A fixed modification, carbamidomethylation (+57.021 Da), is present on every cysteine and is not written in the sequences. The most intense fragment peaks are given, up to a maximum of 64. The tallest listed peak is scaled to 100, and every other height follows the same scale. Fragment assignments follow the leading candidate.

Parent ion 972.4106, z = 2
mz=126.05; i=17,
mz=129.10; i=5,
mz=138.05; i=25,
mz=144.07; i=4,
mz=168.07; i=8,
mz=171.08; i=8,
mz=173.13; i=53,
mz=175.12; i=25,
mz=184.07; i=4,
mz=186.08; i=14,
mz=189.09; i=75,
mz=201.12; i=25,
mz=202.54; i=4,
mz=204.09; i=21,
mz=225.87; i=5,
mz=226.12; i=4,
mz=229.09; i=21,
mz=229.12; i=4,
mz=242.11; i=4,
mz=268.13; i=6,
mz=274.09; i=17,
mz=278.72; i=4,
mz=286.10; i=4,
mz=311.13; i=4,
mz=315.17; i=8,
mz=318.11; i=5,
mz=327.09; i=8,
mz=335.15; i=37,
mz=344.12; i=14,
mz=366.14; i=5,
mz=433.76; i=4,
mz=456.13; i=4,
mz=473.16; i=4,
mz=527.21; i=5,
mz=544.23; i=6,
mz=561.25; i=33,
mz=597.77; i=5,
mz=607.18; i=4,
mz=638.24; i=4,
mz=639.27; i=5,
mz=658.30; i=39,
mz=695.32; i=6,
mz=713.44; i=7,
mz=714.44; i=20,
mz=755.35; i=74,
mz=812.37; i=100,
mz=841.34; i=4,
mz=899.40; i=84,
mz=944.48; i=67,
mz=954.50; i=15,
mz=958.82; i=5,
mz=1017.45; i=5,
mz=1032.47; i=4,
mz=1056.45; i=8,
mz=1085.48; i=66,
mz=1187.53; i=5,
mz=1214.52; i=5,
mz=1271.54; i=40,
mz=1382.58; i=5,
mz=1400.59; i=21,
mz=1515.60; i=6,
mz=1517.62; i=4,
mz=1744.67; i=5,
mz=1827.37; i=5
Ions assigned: 175.12 (y1 +R), 335.15 (y2 +C), 561.25 (y4 +PE), 658.30 (y5 +P), 755.35 (y6 +P), 812.37 (y7 +G), 899.40 (y8 +S), 1085.48 (y9 +W), 1214.52 (y10 +E), 1271.54 (y11 +G), 1400.59 (y12 +E), 201.12 (b2 +TV), 315.17 (b3 +N), 544.23 (b5 +ND), 1382.58 (y12-H2O), 527.21 (b5-NH3), 173.13 (a2), 229.09 (internal NN), 242.11 (internal SGP), 344.12 (internal NND), 473.16 (internal NNDE)
Best hit: TVNNDEGEWSGPPPECR (very strong, 99%)
Elemental formula: C80H118N24O31S
Precursor error: -2.5 ppm
Matched intensity: 60%
Bonds covered: 13 of 16
From protein: Complement decay-accelerating factor (CD55, P08174)
Organism: Homo sapiens
Precursor neutral mass: 1942.807 Da
Order taken from the database: T1-V2, N4-D5, P14-E15

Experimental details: Sampled organism(s): Homo sapiens. Experimental condition: material: urine; clinical group: healthy; extract: protein fraction (ultrafiltration retentate, digested); fraction: fraction 3-5; method: LC-MS/MS, Q Exactive. The technique used to fragment the peptides was HCD.